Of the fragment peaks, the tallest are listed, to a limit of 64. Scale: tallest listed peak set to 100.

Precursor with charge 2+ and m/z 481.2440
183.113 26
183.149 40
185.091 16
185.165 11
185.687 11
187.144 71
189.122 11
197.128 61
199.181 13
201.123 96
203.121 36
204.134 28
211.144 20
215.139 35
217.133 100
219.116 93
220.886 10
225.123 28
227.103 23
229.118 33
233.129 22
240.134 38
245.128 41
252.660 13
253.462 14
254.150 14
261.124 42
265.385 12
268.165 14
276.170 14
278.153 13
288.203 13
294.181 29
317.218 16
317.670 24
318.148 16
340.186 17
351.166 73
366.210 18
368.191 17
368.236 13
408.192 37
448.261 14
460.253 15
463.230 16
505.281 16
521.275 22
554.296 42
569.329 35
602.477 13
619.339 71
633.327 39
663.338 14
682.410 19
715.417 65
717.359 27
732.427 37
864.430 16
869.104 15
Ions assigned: 294.181 (y2 +FK); 554.296 (y4 +PY); 717.359 (y5 +Y); 864.430 (y6 +F); 245.128 (b2 +PF); 408.192 (b3 +Y); 276.170 (y2-H2O); 217.133 (a2)
Plausible peptides: {"PFYPYFK": 0.50}
Precursor neutral mass: 960.473 Da

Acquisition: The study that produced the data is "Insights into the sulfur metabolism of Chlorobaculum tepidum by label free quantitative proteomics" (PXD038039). The sample analysed here came from Chlorobaculum tepidum TLS. Sample conditions: material: whole cell lysate; time: 40 hours post incubation. The digest was prepared with trypsin. Fragmentation was done with HCD.